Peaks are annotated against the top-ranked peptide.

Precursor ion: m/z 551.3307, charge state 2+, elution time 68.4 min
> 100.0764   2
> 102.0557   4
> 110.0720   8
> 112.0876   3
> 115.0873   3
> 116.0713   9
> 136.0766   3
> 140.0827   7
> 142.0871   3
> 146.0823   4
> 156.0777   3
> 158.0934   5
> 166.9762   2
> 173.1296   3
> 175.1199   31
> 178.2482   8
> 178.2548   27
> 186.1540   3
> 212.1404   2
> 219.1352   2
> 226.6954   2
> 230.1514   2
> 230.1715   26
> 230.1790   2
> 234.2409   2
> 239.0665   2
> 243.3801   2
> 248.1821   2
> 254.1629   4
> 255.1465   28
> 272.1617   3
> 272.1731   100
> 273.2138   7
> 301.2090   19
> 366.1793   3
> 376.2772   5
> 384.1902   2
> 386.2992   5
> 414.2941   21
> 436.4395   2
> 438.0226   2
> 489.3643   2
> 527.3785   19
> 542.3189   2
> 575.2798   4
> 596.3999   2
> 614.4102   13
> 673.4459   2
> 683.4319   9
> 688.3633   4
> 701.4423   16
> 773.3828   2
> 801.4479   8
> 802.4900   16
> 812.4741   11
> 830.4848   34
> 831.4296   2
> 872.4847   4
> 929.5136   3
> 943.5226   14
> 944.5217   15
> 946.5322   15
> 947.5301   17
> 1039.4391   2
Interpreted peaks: y1 at 175.1199; y2 at 272.1731; y5 at 575.2798; y6 at 688.3633; y7 at 801.4479; b1 at 301.2090; b2 at 414.2941; b3 at 527.3785; b4 at 614.4102; b5 at 701.4423; b6 at 830.4848; y1-NH3 at 158.0934; y2-H2O at 254.1629; y2-NH3 at 255.1465; y3-NH3 at 384.1902; b4-H2O at 596.3999; b5-H2O at 683.4319; b6-H2O at 812.4741; a1 at 273.2138; a2 at 386.2992; a5 at 673.4459; a6 at 802.4900; parent-H2O++ at 542.3189; immonium E at 102.0557; immonium R-NH3 at 112.0876; intact tag at 230.1715
Best match: (tmt)-ALLSSEPR
Posterior probability: 0.99
Not ruled out: -
Chemical formula: C45[13C]4H85N12[15N]O15
Monoisotopic mass: 1100.6393 Da
Share of listed intensity explained: 67%
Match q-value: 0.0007
Residues whose order the peaks leave open: none

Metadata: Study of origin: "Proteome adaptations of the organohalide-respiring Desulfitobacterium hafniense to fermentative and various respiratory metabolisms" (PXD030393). Species of origin: Desulfitobacterium hafniense DCB-2. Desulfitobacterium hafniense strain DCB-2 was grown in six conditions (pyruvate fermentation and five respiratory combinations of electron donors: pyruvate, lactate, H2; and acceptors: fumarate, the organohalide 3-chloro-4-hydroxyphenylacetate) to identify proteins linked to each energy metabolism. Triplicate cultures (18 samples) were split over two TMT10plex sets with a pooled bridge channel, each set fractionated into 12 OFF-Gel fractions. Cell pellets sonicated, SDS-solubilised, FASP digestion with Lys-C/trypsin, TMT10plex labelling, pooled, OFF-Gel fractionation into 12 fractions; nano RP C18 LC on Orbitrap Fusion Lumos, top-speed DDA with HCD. Sample conditions: strain: DCB-2; material: cells; extract: OFF-Gel peptide fraction; fraction: 08. Digest: trypsin. Mass spectrometer: Orbitrap Fusion Lumos. Fragmentation method: HCD.